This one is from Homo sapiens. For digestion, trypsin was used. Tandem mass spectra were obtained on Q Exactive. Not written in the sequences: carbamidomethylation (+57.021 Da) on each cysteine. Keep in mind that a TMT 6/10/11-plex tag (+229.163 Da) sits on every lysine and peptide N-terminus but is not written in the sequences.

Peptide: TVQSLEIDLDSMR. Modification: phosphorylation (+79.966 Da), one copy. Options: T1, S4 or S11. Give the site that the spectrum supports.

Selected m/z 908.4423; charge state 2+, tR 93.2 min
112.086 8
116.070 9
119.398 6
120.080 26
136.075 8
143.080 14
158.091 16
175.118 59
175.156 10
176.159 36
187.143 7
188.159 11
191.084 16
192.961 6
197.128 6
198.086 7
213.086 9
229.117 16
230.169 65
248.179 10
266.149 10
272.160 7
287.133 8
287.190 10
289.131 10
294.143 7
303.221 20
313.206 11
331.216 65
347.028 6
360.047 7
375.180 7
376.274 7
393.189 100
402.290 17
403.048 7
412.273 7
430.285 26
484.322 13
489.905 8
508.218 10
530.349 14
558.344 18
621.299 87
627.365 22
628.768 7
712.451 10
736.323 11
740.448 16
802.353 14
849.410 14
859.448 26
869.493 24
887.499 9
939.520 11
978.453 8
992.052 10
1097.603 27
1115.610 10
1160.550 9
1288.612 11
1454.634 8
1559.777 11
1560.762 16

The modification is located at S4, i.e. TVQS(ph)LEIDLDSMR. S4 accounts for b1 at 331.216, b2 at 430.285 and b3 at 558.344, which T1 cannot do. It is S4, and not S11, that fits y3 at 393.189, y5 at 621.299 and y7 at 849.410.

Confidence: 0.99
Peak identities:
imm R-NH3	112.09
y1-NH3	158.09
y1	175.12
internal-ID	229.12
whole tag	230.17
y2-NH3	289.13
a1	303.22
b1	331.22
y3-H2O	375.18
y3	393.19
a2	402.29
b2-H2O	412.27
b2	430.29
y4	508.22
a3	530.35
b3	558.34
y5	621.30
b4-H3PO4	627.37
y6	736.32
b5-H3PO4	740.45
y7	849.41
p-H3PO4++	859.45
b6-H3PO4	869.49
y8	978.45
b8-H3PO4	1097.60
y10-H3PO4	1160.55
y11-H3PO4	1288.61